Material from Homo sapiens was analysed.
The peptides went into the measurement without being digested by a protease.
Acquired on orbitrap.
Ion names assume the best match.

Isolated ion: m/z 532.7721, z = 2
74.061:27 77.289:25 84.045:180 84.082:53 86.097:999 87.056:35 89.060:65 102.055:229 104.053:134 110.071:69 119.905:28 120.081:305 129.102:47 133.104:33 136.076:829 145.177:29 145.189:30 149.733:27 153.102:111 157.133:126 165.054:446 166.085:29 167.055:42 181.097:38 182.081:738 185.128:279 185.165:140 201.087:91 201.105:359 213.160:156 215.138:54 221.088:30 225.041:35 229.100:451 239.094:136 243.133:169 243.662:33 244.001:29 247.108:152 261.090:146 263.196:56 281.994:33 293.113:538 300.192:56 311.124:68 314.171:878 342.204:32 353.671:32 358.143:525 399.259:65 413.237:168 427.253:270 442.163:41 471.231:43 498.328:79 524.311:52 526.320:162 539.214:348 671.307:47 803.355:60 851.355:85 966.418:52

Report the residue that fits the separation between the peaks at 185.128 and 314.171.
The gap is 129.043, which matches glutamate (E), residue mass 129.043.

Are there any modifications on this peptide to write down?
Nope.

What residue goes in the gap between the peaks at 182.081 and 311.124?
A difference of 129.043 is observed; it matches glutamate (E), residue mass 129.043.

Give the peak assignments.
182.081 -> y1, 311.124 -> y2, 442.163 -> y3, 539.214 -> y4, 185.128 -> b2, 314.171 -> b3, 427.253 -> b4, 526.320 -> b5, 293.113 -> y2-H2O, 157.133 -> a2, 399.259 -> a4, 498.328 -> a5, 185.165 -> int LV-CO, 201.087 -> int AE, 201.105 -> int PM-CO, 213.160 -> int LV, 215.138 -> int EL-CO, 229.100 -> int PM, 243.133 -> int EL, 261.090 -> int ME, 342.204 -> int ELV, 358.143 -> int PME, 413.237 -> int AELV, 84.045 -> imm(E-H2O), 86.097 -> imm(L/I), 102.055 -> imm(E), 104.053 -> imm(M), 136.076 -> imm(Y)

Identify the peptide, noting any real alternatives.
LAELVPMEY
Probability correct: 99%

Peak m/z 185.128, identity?
m/z 185.128 corresponds to b2, i.e. the first 2 residues (LA), charge 1+.